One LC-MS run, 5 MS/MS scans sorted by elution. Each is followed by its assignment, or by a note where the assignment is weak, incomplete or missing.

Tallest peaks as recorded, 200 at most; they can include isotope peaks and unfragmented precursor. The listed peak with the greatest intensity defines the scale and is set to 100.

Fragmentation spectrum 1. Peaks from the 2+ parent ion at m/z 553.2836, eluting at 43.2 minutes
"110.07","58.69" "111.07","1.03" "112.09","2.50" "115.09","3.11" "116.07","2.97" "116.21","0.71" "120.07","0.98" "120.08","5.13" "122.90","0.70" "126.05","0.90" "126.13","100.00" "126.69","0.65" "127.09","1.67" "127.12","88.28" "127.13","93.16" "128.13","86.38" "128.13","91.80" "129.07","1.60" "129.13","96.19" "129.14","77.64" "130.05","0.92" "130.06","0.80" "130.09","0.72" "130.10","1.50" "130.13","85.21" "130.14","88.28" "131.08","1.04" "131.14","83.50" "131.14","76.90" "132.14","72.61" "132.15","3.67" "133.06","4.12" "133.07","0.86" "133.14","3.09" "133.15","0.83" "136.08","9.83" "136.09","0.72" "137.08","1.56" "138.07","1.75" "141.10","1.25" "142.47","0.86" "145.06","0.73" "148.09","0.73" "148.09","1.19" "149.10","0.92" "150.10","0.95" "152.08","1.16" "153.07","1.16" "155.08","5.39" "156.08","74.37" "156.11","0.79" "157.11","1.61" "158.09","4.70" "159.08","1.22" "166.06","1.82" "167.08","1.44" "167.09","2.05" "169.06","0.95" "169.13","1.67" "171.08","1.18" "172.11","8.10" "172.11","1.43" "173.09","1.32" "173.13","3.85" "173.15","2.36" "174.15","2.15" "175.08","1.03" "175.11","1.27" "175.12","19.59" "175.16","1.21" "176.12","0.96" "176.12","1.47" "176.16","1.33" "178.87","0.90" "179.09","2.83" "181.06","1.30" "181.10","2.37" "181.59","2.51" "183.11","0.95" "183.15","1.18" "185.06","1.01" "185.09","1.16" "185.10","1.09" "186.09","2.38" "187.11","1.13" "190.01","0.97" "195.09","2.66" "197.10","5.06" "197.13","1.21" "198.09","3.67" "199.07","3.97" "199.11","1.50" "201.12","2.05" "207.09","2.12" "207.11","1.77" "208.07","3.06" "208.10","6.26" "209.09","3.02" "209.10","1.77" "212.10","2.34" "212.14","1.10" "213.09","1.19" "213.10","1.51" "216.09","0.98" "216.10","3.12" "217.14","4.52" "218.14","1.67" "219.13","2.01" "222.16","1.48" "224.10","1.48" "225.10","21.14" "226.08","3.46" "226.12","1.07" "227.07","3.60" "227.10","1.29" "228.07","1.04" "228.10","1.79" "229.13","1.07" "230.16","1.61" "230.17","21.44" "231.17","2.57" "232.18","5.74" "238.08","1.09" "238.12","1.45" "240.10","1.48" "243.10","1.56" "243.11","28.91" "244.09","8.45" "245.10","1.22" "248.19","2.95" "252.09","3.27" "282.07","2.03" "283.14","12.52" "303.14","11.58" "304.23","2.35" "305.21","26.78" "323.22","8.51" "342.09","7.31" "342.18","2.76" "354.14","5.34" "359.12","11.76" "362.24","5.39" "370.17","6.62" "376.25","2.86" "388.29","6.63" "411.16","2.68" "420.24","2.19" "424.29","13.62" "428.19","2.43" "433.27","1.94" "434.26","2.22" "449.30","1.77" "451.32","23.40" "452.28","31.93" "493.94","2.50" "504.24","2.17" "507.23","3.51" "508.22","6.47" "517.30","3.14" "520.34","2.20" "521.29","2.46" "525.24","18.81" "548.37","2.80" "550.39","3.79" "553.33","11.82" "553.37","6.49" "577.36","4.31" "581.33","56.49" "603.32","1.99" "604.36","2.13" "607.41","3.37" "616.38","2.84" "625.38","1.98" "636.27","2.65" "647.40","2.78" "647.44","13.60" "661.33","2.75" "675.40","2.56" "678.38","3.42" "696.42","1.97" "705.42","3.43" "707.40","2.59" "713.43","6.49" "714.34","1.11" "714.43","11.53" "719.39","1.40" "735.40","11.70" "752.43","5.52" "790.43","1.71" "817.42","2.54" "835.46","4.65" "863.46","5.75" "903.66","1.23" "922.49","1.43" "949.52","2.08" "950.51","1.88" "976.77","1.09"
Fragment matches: imm H 110.07, imm H isotope 111.07, imm F 120.08, tag reporter 126.13, internal-PG-CO 127.09, tag reporter 127.12, tag reporter 127.13, tag reporter 128.13, tag reporter 128.13, tag reporter 129.13, tag reporter 129.14, tag reporter 130.13, tag reporter 130.14, tag reporter 131.14, tag reporter 131.14, tag reporter 132.14, tag reporter 132.15, tag reporter 133.14, tag reporter 133.15, y1-H2O+ 138.07, internal-PG 155.08, y1+ 156.08, internal-GQ-CO 158.09, internal-GQ 186.09, internal-QS-H2O 198.09, internal-EP-CO 199.11, internal-EP-H2O 209.09, internal-QS 216.10, y2-H2O+ 225.10, internal-EP 227.10, y2+ 243.11, internal-PGQ 283.14, intact tag 305.21, y3-NH3+ 354.14, internal-PGQS 370.17, y4-NH3+ 411.16, a1+ 424.29, y4+ 428.19, b1+ 452.28, y5-H2O+ 507.23, y5-NH3+ 508.22, y5+ 525.24, b2+ 581.33, y6-H2O+ 636.27, b3+ 678.38, a4+ 707.40, b4+ 735.40, a5+ 835.46, b5+ 863.46
Peptide matches: {"[+304.2071]-FEPGQSH": "almost certain, 98%"}
Modified residues: a TMTpro tag on the N-terminus; Mass error: +0.2 ppm; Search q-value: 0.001; Specificity: one end was not made by the enzyme

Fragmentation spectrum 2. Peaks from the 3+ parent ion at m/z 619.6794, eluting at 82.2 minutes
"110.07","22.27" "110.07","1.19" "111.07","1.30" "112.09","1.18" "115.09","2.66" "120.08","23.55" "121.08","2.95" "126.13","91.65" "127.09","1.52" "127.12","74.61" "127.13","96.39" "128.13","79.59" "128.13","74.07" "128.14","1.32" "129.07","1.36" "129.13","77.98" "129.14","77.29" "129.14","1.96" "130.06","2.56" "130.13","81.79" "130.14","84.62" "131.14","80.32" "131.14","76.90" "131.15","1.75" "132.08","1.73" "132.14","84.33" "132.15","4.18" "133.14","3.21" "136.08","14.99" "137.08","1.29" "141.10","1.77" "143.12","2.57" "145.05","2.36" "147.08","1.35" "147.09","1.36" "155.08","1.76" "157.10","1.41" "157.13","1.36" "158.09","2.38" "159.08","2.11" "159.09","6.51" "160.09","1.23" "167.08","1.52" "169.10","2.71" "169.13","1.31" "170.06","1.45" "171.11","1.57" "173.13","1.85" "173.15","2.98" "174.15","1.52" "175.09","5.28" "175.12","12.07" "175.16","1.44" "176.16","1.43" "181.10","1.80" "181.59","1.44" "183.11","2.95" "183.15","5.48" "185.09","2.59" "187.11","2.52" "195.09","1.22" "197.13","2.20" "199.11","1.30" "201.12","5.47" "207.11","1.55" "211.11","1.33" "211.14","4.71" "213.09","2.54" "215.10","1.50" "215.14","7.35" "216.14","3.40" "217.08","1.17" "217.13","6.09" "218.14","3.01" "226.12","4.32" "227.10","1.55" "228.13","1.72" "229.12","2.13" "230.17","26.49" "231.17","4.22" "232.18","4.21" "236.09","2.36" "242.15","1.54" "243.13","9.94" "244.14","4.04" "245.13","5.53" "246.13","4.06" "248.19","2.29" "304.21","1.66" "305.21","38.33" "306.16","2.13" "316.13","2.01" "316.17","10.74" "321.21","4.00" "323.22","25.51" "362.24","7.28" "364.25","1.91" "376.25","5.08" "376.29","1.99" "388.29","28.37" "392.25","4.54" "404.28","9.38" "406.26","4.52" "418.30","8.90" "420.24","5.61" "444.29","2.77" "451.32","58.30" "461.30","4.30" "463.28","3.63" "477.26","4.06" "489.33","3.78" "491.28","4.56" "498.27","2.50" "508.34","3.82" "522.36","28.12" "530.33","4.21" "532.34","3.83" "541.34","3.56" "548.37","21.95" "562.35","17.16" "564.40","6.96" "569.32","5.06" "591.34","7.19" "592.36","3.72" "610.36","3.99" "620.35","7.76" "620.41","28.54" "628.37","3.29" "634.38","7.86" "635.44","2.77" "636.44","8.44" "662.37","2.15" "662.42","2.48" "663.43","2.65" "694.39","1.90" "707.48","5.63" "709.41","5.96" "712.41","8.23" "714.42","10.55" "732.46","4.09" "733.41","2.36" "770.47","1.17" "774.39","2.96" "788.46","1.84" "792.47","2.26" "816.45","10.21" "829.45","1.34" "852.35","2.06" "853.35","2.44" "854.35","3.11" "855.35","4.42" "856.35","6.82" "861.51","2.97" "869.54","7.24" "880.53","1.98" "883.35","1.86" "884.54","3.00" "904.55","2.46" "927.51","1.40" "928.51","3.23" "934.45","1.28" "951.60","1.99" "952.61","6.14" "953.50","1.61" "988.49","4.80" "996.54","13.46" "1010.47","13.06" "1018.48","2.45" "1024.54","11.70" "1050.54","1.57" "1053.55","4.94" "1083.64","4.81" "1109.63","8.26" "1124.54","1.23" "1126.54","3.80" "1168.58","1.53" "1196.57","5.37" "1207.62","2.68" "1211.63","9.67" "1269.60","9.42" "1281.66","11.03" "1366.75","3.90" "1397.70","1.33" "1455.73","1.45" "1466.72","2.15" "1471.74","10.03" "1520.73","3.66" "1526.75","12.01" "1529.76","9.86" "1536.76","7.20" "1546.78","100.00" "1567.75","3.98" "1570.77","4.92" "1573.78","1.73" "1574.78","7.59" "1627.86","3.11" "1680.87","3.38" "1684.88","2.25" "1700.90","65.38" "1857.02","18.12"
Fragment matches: tag reporter 126.13, tag reporter 127.12, tag reporter 127.13, tag reporter 128.13, tag reporter 128.13, tag reporter 128.14, tag reporter 129.13, tag reporter 129.14, tag reporter 129.14, tag reporter 130.13, tag reporter 130.14, tag reporter 131.14, tag reporter 131.14, tag reporter 131.15, tag reporter 132.14, tag reporter 132.15, tag reporter 133.14, intact tag 305.21, b1+ 362.24, y1+ 451.32, a2+ 463.28, b2+ 491.28, y2+ 548.37, b5+ 774.39, b7+ 1010.47, y7+ 1083.64, a9+ 1168.58, b9+ 1196.57, y10+ 1366.75, parent+ 1857.02
Peptide matches: {"[+304.2071]-GEGPEVDVSLPK[+304.2071] with a sodium ion in place of a proton (+21.982 Da); the site is not settled": "about even, 40%"}

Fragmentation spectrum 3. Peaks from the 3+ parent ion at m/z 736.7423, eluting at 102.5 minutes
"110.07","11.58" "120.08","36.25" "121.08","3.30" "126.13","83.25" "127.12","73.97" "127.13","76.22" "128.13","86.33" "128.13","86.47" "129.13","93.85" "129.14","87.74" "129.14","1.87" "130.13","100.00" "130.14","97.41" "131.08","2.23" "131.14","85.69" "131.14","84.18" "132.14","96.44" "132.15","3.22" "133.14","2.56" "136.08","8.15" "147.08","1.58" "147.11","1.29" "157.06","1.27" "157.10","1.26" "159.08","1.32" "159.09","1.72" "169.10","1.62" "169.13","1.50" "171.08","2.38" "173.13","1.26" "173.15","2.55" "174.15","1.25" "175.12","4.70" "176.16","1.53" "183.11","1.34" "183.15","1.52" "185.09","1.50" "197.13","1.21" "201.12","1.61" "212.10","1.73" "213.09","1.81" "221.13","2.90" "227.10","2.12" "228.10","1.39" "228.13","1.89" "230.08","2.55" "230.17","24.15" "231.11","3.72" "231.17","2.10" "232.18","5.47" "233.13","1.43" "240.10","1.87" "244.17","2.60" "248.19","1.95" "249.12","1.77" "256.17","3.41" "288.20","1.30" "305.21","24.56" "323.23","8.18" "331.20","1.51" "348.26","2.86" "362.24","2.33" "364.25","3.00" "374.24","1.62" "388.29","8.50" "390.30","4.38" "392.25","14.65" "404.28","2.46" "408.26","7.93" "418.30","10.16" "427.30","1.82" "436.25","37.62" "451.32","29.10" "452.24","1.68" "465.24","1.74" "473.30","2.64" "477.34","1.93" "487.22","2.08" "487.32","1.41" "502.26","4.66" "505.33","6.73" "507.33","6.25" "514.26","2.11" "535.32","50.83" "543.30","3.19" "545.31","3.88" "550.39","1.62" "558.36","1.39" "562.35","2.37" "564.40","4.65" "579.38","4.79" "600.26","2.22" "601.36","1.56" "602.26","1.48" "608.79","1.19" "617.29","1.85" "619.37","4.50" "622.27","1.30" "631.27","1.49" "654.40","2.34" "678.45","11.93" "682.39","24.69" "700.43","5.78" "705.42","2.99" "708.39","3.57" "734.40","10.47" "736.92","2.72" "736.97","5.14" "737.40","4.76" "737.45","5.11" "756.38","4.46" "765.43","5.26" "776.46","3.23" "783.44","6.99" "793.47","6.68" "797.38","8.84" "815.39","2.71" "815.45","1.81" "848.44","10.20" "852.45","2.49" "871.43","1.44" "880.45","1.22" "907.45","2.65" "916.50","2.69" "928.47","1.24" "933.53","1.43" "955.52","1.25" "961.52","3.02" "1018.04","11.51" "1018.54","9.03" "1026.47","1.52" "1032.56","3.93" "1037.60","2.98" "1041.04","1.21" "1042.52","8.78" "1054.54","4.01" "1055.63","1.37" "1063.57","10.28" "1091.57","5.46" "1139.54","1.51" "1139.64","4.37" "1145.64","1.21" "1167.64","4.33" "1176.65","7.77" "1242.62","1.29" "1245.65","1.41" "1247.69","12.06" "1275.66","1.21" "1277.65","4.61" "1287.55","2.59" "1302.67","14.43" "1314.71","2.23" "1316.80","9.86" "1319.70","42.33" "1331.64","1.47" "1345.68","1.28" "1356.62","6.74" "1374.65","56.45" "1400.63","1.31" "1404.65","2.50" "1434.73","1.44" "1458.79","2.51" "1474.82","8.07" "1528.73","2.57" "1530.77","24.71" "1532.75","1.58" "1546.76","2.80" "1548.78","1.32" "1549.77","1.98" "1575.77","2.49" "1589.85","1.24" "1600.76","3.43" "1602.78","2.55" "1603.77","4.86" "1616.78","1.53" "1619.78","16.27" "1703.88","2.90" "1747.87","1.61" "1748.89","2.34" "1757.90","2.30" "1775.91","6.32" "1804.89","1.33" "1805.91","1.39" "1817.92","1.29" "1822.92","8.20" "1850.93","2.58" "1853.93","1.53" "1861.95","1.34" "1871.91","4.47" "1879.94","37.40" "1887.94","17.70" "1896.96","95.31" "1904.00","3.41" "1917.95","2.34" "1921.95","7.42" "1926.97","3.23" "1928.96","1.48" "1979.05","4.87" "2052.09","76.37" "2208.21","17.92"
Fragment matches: imm F 120.08, imm F isotope 121.08, tag reporter 126.13, tag reporter 127.12, tag reporter 127.13, tag reporter 128.13, tag reporter 128.13, tag reporter 129.13, tag reporter 129.14, tag reporter 129.14, tag reporter 130.13, tag reporter 130.14, tag reporter 131.14, tag reporter 131.14, tag reporter 132.14, tag reporter 132.15, tag reporter 133.14, intact tag 305.21, a1+ 364.25, b1+ 392.25, y1+ 451.32, a2+ 477.34, b2-H2O+ 487.32, b2+ 505.33, y2-NH3+ 562.35, y2+ 579.38, b3-H2O+ 601.36, b3+ 619.37, y3+ 678.45, b4+ 734.40, y4+ 815.45, b5+ 848.44, y12++ 852.45, y5+ 916.50, a6+ 933.53, b6+ 961.52, b7+ 1032.56, y6+ 1063.57, b8+ 1145.64, y7+ 1176.65, y8+ 1247.69, y10+ 1474.82, b11+ 1530.77, y11+ 1589.85, y12+ 1703.88, b13+ 1757.90, parent+ 2208.21
Peptide matches: {"[+304.2071]-SINDNIAIFTDVQK[+304.2071] with a sodium ion in place of a proton (+21.982 Da) (unlocalised)": "highly likely, 90%"}

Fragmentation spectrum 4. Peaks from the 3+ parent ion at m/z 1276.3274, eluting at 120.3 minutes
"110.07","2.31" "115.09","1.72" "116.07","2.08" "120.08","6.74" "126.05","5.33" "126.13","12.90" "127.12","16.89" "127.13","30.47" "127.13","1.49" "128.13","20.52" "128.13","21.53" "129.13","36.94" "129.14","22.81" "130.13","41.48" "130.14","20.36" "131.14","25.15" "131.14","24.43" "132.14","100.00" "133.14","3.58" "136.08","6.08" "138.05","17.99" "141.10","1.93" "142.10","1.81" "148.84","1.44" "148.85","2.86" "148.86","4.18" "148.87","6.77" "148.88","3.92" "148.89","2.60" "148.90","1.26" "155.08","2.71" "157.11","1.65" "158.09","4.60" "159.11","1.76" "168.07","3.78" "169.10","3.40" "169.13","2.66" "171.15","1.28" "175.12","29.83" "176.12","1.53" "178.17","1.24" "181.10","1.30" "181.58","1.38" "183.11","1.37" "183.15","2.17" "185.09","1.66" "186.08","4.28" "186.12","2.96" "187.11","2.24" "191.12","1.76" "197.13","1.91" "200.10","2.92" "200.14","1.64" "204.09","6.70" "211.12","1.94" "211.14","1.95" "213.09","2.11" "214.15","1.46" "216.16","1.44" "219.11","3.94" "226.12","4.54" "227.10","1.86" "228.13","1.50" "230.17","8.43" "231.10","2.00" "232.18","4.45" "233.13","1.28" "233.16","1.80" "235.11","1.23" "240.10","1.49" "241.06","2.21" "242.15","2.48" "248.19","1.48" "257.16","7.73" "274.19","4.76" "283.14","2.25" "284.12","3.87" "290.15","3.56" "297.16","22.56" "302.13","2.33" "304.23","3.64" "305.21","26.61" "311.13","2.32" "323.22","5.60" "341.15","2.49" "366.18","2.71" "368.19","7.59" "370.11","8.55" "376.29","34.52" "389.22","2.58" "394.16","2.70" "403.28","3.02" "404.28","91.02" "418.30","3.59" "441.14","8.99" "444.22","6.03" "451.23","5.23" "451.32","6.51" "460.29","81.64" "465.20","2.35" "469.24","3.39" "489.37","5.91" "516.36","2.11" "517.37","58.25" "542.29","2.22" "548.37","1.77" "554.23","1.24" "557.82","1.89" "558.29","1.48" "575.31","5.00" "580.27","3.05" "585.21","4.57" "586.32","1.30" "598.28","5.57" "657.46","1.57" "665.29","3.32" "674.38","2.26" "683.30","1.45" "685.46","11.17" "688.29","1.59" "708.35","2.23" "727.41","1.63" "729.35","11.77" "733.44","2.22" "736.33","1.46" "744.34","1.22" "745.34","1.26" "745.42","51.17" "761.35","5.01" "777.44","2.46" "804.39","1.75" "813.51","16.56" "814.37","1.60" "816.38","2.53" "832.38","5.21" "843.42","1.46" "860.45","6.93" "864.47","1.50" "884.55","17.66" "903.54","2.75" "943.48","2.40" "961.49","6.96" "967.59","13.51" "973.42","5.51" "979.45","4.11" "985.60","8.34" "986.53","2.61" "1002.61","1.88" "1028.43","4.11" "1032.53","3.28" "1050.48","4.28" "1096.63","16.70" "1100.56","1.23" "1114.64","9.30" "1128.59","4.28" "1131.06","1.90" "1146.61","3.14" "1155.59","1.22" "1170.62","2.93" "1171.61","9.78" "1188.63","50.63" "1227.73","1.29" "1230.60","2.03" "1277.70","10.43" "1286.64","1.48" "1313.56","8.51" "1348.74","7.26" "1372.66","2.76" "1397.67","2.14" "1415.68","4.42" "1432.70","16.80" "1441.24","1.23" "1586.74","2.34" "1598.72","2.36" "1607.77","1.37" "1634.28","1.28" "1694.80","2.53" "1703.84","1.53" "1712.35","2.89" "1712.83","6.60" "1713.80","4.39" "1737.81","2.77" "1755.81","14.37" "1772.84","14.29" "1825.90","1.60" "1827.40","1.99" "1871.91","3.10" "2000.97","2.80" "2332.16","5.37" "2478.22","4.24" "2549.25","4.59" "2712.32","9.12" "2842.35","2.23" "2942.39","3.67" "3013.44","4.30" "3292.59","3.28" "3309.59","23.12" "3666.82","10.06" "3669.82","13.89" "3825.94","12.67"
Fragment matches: imm F 120.08, tag reporter 126.13, tag reporter 127.12, tag reporter 127.13, tag reporter 127.13, tag reporter 128.13, tag reporter 128.13, tag reporter 129.13, tag reporter 129.14, tag reporter 130.13, tag reporter 130.14, tag reporter 131.14, tag reporter 131.14, tag reporter 132.14, tag reporter 133.14, imm Y 136.08, internal-PA-CO 141.10, y1-H2O+ 157.11, y1-NH3+ 158.09, internal-SV-CO 159.11, internal-PA 169.10, internal-VP-CO 169.13, y1+ 175.12, y1+ isotope 176.12, internal-LP-CO 183.15, internal-SV 187.11, internal-AF-CO 191.12, internal-VP 197.13, internal-AQ 200.10, internal-QV-CO 200.14, internal-LP 211.14, internal-TE-H2O 213.09, internal-IQ-CO 214.15, internal-AF 219.11, internal-PQ 226.12, internal-QV 228.13, internal-TE 231.10, internal-YA 235.11, internal-IQ 242.15, y2-NH3+ 257.16, y2+ 274.19, internal-ATE-H2O 284.12, internal-AFA 290.15, internal-PAQ 297.16, internal-ATE 302.13, intact tag 305.21, internal-PQD 341.15, internal-FAF 366.18, internal-PAQA 368.19, a1+ 376.29, internal-FIQ 389.22, internal-TEY 394.16, b1+ 404.28, internal-DART 444.22, y4+ 460.29, internal-ATEY 465.20, internal-PAQAT 469.24, a2+ 489.37, b2+ 517.37, y5-NH3+ 558.29, y5+ 575.31, internal-PQDED 585.21, internal-PAQATE 598.28, a4+ 657.46, y6+ 674.38, b4+ 685.46, y7-H2O+ 727.41, y7+ 745.42, b5+ 813.51, y8-NH3+ 843.42, y8+ 860.45, b6+ 884.55, y9-H2O+ 943.48, y9+ 961.49, b7-H2O+ 967.59, b7+ 985.60, b8-H2O+ 1096.63, y10-NH3+ 1100.56, b8+ 1114.64, y11-H2O+ 1170.62, y11-NH3+ 1171.61, y11+ 1188.63, y12-NH3+ 1286.64, b10+ 1348.74, y13-NH3+ 1415.68, y13+ 1432.70, y16-NH3+ 1755.81, y16+ 1772.84, y17+ 1871.91, y22+ 2478.22, y23+ 2549.25, y24+ 2712.32, y26+ 2942.39, y27+ 3013.44, y30-NH3+ 3292.59, y30+ 3309.59, parent+ 3825.94
Peptide matches: {"[+304.2071]-VLPAQATEYAFAFIQVPQDEDARTDAVDSVVR isolated at M+1": "almost certain, 99%"}
Modified residues: a TMTpro tag on the N-terminus; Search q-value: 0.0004

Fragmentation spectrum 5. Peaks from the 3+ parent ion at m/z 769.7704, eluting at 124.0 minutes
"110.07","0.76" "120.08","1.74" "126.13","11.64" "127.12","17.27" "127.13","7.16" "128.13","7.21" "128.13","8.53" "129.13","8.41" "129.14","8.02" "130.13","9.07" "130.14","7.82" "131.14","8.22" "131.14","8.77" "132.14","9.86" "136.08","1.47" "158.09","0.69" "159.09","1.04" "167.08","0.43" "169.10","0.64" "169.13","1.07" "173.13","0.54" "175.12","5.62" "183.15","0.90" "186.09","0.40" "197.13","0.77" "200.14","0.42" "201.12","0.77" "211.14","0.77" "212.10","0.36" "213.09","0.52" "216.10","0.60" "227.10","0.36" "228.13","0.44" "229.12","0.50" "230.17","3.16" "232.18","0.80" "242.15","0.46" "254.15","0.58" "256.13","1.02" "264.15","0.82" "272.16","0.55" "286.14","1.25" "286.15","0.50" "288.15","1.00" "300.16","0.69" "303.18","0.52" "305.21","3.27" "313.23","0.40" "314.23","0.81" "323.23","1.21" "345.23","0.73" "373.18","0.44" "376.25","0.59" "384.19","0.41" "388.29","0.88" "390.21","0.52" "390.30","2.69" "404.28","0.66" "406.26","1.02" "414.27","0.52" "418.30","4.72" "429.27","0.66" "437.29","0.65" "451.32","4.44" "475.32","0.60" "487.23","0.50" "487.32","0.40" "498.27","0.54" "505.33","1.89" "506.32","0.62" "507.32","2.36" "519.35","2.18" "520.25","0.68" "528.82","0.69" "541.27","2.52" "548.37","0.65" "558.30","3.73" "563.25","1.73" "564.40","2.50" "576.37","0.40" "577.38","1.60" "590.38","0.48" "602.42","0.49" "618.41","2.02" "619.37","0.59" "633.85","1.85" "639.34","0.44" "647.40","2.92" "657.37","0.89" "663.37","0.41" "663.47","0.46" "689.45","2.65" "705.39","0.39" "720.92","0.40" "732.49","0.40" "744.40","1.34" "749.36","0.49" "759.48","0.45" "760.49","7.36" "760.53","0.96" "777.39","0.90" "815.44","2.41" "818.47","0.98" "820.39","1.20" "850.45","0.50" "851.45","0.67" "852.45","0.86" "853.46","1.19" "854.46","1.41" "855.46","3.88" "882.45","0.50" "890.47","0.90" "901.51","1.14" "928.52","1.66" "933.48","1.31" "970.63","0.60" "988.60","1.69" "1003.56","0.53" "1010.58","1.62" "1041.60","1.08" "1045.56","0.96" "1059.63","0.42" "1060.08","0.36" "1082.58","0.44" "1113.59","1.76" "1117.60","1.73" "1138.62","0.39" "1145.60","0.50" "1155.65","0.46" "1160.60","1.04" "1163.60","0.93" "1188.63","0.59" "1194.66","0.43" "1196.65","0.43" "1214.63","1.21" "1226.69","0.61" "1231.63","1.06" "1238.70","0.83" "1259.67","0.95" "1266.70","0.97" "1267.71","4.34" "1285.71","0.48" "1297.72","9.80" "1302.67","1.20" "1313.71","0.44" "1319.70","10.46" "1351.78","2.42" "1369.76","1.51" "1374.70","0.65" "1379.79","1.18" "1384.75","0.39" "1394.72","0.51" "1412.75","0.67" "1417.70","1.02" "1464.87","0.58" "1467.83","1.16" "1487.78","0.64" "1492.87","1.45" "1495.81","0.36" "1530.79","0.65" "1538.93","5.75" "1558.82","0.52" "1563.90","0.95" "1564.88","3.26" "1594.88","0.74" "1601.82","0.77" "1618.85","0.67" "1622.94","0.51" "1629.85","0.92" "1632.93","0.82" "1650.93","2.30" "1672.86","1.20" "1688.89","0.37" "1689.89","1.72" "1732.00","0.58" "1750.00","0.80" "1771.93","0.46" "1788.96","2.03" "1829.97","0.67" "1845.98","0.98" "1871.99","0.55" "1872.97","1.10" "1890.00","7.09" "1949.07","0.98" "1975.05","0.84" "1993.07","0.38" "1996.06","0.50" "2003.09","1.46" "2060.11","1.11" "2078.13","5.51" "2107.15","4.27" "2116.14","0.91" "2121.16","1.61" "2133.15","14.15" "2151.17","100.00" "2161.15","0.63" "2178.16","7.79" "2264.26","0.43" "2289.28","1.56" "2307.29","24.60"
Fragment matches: tag reporter 126.13, tag reporter 127.12, tag reporter 127.13, tag reporter 128.13, tag reporter 128.13, tag reporter 129.13, tag reporter 129.14, tag reporter 130.13, tag reporter 130.14, tag reporter 131.14, tag reporter 131.14, tag reporter 132.14, y1-NH3+ 158.09, y1+ 175.12, internal-VAA 242.15, internal-TVA 272.16, y2-NH3+ 286.15, y2+ 303.18, intact tag 305.21, y3-NH3+ 373.18, internal-PASQ 384.19, y3+ 390.21, a1+ 390.30, b1+ 418.30, b2+ 519.35, y5-NH3+ 541.27, y5+ 558.30, b3+ 618.41, y6+ 657.37, b4+ 689.45, a5+ 732.49, y7+ 744.40, b5+ 760.49, y8+ 815.44, y9+ 928.52, b7+ 1010.58, y10+ 1041.60, y11-NH3+ 1138.62, y11+ 1155.65, y12+ 1226.69, a10+ 1238.70, b10+ 1266.70, y13+ 1297.72, a11+ 1351.78, b11+ 1379.79, y14-NH3+ 1417.70, a12+ 1464.87, b12+ 1492.87, y15-NH3+ 1530.79, b13+ 1563.90, y16-NH3+ 1601.82, y16+ 1618.85, a14+ 1622.94, b14-H2O+ 1632.93, b14+ 1650.93, y17-NH3+ 1672.86, y17+ 1689.89, b15-H2O+ 1732.00, b15+ 1750.00, y18-NH3+ 1771.93, y18+ 1788.96, y19-H2O+ 1871.99, y19-NH3+ 1872.97, y19+ 1890.00, b19-NH3+ 2116.14, parent+ 2307.29
Peptide matches: {"[+304.2071]-ITVAALDAANLLASVPASQR and a sodium ion in place of a proton (+21.982 Da), position not fixed by the fragments": "highly likely, 90%"}

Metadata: Origin (species): Mus musculus. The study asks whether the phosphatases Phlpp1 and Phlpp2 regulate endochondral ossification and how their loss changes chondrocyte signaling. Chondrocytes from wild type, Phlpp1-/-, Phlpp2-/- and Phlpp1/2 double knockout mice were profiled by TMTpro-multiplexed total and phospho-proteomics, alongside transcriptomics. Conditions of this sample: material: chondrocytes; extract: total protein (unenriched); fraction: 08. Protein digestion was performed with trypsin. What were the spectra measured on? Orbitrap Fusion Lumos.